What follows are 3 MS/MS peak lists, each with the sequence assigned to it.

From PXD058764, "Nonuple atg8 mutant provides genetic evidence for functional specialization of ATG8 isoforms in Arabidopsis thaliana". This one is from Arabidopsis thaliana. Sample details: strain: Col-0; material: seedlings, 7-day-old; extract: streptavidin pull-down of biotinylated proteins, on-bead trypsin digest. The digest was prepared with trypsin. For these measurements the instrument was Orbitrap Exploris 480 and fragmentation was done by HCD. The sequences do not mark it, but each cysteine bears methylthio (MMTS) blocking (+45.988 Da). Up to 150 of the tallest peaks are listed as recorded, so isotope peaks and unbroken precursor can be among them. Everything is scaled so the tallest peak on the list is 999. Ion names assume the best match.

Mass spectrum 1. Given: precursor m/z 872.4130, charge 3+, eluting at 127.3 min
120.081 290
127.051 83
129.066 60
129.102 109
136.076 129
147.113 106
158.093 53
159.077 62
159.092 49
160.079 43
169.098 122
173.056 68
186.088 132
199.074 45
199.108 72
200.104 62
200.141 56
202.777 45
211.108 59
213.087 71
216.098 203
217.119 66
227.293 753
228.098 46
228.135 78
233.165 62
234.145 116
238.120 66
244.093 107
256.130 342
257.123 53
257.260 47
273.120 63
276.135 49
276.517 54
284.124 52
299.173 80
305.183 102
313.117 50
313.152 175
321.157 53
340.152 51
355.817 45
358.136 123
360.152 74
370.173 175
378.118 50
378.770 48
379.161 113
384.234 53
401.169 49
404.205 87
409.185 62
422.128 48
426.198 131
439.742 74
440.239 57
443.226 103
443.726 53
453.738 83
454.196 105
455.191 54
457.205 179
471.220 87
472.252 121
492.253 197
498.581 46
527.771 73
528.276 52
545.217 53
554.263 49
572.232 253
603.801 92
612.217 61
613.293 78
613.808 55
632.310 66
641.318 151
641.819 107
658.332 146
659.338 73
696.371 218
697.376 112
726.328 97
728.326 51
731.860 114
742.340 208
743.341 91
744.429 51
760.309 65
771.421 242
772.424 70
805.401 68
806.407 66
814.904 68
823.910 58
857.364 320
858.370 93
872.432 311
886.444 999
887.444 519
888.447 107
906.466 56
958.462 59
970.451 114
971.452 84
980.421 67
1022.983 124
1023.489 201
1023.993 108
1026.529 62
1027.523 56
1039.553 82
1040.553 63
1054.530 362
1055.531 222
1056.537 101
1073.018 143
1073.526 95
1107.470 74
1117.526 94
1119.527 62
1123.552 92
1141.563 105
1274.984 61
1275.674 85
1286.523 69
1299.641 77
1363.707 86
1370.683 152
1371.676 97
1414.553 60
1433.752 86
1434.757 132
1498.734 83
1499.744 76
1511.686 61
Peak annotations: [(120.081, "immonium F"), (129.102, "y1-H2O"), (136.076, "immonium Y"), (147.113, "y1"), (173.056, "b2"), (216.098, "a3"), (217.119, "y2-NH3"), (234.145, "y2"), (244.093, "b3"), (305.183, "y3"), (358.136, "b4"), (443.226, "a5"), (454.196, "b5-NH3"), (471.220, "b5"), (696.371, "y6"), (697.376, "y6 iso1"), (958.462, "y17^2"), (1022.983, "y18^2"), (1023.489, "y18^2 iso1"), (1023.993, "y18^2 iso2"), (1039.553, "y9"), (1040.553, "y9 iso1"), (1275.674, "y11"), (1433.752, "y13"), (1434.757, "y13 iso1")]
Leading candidate: GDANIVECAYVASHVTELPFFASK via the M+1 peak
Estimated confidence: firm, 99%

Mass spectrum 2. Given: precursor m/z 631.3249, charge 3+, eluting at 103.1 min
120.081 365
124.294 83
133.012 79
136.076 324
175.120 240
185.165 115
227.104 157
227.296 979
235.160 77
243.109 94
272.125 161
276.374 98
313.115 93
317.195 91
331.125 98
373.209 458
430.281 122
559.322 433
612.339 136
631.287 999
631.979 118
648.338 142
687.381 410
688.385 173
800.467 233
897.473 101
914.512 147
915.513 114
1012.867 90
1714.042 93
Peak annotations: [(120.081, "immonium F"), (175.120, "y1"), (313.115, "b3-H2O"), (317.195, "y3"), (331.125, "b3"), (430.281, "y4"), (559.322, "y5"), (687.381, "y6"), (688.385, "y6 iso1"), (800.467, "y7"), (914.512, "y8"), (915.513, "y8 iso1")]
Leading candidate: ENSFLGTDINLQELAAR via the M+1 peak
Estimated confidence: firm, 99%

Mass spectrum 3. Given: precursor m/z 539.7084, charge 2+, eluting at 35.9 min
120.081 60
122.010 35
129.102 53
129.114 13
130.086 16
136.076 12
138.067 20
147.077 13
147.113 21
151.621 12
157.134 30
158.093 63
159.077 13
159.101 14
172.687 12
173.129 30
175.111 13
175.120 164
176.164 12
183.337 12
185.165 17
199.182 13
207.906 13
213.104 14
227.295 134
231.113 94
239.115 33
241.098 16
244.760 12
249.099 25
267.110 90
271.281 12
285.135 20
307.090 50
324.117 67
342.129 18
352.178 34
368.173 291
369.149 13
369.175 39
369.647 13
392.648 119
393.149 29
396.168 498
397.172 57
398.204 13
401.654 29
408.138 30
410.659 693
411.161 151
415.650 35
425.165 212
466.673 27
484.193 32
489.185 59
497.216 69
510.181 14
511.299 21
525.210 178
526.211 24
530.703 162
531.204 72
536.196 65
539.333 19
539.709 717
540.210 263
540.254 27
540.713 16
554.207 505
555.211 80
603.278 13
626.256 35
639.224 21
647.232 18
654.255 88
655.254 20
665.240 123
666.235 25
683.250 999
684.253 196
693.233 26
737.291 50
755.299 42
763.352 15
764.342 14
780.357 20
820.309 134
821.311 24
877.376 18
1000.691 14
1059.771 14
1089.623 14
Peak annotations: [(120.081, "immonium F"), (129.114, "immonium R"), (158.093, "y1-NH3"), (175.120, "y1"), (231.113, "a2"), (239.115, "internal HE-CO"), (241.098, "b2-H2O"), (249.099, "internal HE-H2O"), (267.110, "internal HE"), (285.135, "internal FH"), (307.090, "y2-NH3"), (324.117, "y2"), (342.129, "y5^2"), (368.173, "a3"), (369.149, "b6-H2O^2"), (369.175, "a3 iso1"), (369.647, "b6-H2O^2 iso1"), (396.168, "b3"), (397.172, "b3 iso1"), (401.654, "y6-H2O^2"), (408.138, "y3-NH3"), (410.659, "y6^2"), (411.161, "y6^2 iso1"), (425.165, "y3"), (484.193, "y7^2"), (497.216, "a4"), (525.210, "b4"), (526.211, "b4 iso1"), (530.703, "precursor-H2O^2"), (531.204, "precursor-H2O^2 iso1"), (536.196, "y4-H2O"), (539.709, "precursor^2"), (540.210, "precursor^2 iso1"), (540.713, "precursor^2 iso2"), (554.207, "y4"), (555.211, "y4 iso1"), (626.256, "a5"), (654.255, "b5"), (655.254, "b5 iso1"), (665.240, "y5-H2O"), (683.250, "y5"), (684.253, "y5 iso1"), (737.291, "b6-H2O"), (755.299, "b6"), (820.309, "y6"), (821.311, "y6 iso1")]
Leading candidate: (pyro)-EFHEETCR
Estimated confidence: good, 90%